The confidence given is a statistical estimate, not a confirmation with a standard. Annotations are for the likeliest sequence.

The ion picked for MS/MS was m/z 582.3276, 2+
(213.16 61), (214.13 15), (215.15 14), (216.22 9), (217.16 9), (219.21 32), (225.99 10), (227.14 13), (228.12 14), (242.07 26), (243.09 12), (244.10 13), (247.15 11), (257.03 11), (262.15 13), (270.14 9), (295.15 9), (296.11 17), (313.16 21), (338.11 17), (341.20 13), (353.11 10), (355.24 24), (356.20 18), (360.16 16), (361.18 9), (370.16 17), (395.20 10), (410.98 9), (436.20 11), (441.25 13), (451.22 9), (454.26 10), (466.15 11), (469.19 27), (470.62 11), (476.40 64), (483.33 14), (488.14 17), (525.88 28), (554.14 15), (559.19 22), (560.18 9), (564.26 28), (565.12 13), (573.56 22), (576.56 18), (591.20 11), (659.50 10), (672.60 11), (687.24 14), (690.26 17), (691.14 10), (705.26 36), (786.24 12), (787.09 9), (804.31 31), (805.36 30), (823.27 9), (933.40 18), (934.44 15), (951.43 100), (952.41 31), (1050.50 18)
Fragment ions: y2 at 262.15 | y4 at 591.20 | y4^2 at 296.11 | y5 at 705.26 | y5^2 at 353.11 | y6 at 804.31 | y7 at 951.43 | y7^2 at 476.40 | y8 at 1050.50 | y8^2 at 525.88 | b2 at 213.16 | b3 at 360.16 | y2-H2O at 244.10 | y5-H2O at 687.24 | y7-H2O at 933.40 | b4-H2O at 441.25 | precursor-H2O^2 at 573.56 | y7+i at 952.41
Hits:
1) IVFVNK(but)MDK (confidence 0.80)
2) IVFVNKMDK(but) (confidence 0.05)
Species: Bacillus subtilis
Neutral mass: 1162.641 Da

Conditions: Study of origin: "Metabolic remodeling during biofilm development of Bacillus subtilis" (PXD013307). Sample species: Bacillus subtilis subsp. subtilis NCIB 3610 = ATCC 6051 = DSM 10. Sample conditions: strain: NCIB 3610; material: pellicle biofilm cells; time: 28 h. Proteins were proteolysed with trypsin. Fragmentation: HCD. Fragments were measured at unit resolution, so match them within 0.5 m/z.